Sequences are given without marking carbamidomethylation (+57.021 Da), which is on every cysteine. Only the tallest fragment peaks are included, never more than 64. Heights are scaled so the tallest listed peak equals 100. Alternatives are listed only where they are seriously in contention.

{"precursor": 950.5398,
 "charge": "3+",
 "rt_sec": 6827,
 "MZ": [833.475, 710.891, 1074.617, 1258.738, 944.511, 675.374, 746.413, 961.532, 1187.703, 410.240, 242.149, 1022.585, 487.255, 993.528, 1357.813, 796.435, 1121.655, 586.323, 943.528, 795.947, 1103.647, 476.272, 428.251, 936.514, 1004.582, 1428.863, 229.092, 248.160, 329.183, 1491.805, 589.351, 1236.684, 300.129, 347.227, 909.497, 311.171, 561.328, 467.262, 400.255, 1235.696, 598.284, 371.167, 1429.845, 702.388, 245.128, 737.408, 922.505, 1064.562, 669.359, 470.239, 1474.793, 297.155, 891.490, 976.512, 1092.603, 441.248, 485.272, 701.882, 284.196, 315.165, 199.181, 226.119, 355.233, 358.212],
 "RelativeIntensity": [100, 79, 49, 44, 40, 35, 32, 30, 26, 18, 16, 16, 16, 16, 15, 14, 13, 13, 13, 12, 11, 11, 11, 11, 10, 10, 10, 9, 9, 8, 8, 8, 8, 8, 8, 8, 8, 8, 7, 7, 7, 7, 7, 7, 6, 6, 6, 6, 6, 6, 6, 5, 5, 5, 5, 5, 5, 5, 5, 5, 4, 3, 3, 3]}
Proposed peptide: ALGSVGPVDLLVNNAAVALLQPFLEVTK via the M+1 peak
Confidence: fairly confident
Chemical formula: C131H218N32O38; From protein: L-xylulose reductase (DCXR, Q7Z4W1); Location: 70-97; Organism: Homo sapiens; Precursor neutral mass: 2848.598 Da (M+1 peak)
Interpreted peaks: 226.119 (int QP) | 229.092 (int NN) | 242.149 (b3) | 245.128 (int PF) | 248.160 (y2) | 284.196 (int VAL) | 300.129 (int NNA) | 311.171 (b4-H2O) | 329.183 (b4) | 347.227 (y3) | 355.233 (int LLQ) | 358.212 (int PFL) | 371.167 (int NNAA) | 400.255 (a5) | 410.240 (b5-H2O) | 428.251 (b5) | 441.248 (int LVNN) | 467.262 (b6-H2O) | 476.272 (y4) | 485.272 (b6) | 487.255 (int PFLE) | 586.323 (int PFLEV) | 589.351 (y5) | 833.475 (y7) | 891.490 (b10-H2O) | 909.497 (b10) | 943.528 (y8-H2O) | 944.511 (y8-NH3) | 961.532 (y8) | 1004.582 (b11-H2O) | 1022.585 (b11) | 1074.617 (y9) | 1103.647 (b12-H2O) | 1121.655 (b12) | 1187.703 (y10) | 1235.696 (b13) | 1258.738 (y11) | 1357.813 (y12) | 1428.863 (y13) | 1474.793 (b16-NH3) | 1491.805 (b16)

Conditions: Species sampled: Homo sapiens. The sample: material: lung tissue; clinical group: adjacent non-malignant lung tissue; method: nanoLC-MS/MS, Q Exactive Plus, data-dependent, label-free. Cleaved with trypsin. Peptide fragmentation: HCD.